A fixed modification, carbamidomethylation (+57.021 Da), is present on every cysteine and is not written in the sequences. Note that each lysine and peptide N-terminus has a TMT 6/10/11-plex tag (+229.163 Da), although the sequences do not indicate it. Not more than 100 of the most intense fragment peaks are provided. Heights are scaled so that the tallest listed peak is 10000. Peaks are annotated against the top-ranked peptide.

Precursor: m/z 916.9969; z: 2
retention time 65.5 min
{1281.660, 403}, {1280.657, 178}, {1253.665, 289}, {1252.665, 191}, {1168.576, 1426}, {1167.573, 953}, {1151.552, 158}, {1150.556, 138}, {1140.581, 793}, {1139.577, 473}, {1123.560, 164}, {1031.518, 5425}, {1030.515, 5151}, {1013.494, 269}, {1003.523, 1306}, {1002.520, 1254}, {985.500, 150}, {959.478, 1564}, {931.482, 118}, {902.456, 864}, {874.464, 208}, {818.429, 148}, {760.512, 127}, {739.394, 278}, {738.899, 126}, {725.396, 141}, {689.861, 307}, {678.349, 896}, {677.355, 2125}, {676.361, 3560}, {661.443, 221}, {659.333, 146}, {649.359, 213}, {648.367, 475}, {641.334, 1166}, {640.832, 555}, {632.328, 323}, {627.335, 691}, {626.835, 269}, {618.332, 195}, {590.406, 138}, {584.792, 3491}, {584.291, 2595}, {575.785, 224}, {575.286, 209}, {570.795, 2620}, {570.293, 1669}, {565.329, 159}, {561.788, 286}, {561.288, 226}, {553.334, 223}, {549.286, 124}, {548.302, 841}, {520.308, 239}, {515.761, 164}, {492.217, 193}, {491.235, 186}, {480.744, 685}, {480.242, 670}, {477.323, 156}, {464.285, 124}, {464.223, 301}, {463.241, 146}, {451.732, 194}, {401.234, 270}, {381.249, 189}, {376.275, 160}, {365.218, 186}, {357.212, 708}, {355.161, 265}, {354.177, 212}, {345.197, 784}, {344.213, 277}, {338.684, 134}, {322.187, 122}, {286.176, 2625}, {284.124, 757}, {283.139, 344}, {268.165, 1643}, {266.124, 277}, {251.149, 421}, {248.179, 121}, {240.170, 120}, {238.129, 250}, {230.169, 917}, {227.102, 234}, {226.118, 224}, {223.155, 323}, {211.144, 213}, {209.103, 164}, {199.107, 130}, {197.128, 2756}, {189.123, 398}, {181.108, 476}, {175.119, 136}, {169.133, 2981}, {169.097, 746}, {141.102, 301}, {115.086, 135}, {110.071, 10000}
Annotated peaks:
- y2, 189.123
- y3, 286.176
- y4, 357.212
- y6, 553.334
- b1, 344.213
- b2, 401.234
- b3, 548.302
- b4, 676.361
- b6, 902.456
- b7, 959.478
- b8, 1030.515
- b9, 1167.573
- b9(2+), 584.291
- b10, 1280.657
- b10(2+), 640.832
- b12(2+), 738.899
- y3-H2O, 268.165
- b4-NH3, 659.333
- b8-NH3, 1013.494
- b9-NH3, 1150.556
- b9-H2O(2+), 575.286
- a3, 520.308
- a4, 648.367
- a6, 874.464
- a7, 931.482
- a8, 1002.520
- a9, 1139.577
- a10, 1252.665
- internal-AP-CO, 141.102
- internal-AP, 169.097
- internal-PV-CO, 169.133
- internal-AH-CO, 181.108
- internal-PV, 197.128
- internal-PE-CO, 199.107
- internal-AH, 209.103
- internal-LP, 211.144
- internal-HL-CO, 223.155
- internal-QP, 226.118
- internal-PE, 227.102
- internal-HL, 251.149
- internal-GAH, 266.124
- internal-PEG, 284.124
- internal-AHL, 322.187
- internal-QPE, 355.161
- internal-PVAP, 365.218
- internal-LPVA, 381.249
- internal-PVAPV, 464.285
- internal-PEGAH, 492.217
- imm. H, 110.071
- cleaved tag, 230.169
- b9-H2O(2+) 13C, 575.785
- b9(2+) 13C, 584.792
- a8 13C, 1003.523
- b8 13C, 1031.518
- b9-NH3 13C, 1151.552
- a10 13C, 1253.665
Rank 1: NGFQPEGAHLPVAPVA [very high, 99%]
Molecular formula: C81[13C]4H130N21[15N]O23; Theoretical neutral mass: 1831.9784 Da; Error: +0.5 ppm; Share of listed intensity explained: 75%; Cleavages seen: 12 of 15; Neutral mass: 1831.979 Da

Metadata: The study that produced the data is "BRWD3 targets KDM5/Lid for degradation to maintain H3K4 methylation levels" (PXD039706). Source organism: Drosophila melanogaster. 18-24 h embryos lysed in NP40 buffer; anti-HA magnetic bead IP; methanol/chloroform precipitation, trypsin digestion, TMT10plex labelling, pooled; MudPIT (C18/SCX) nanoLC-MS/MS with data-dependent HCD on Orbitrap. Protease for the digest: trypsin. For these measurements the instrument was Orbitrap Fusion and fragmentation was done by HCD.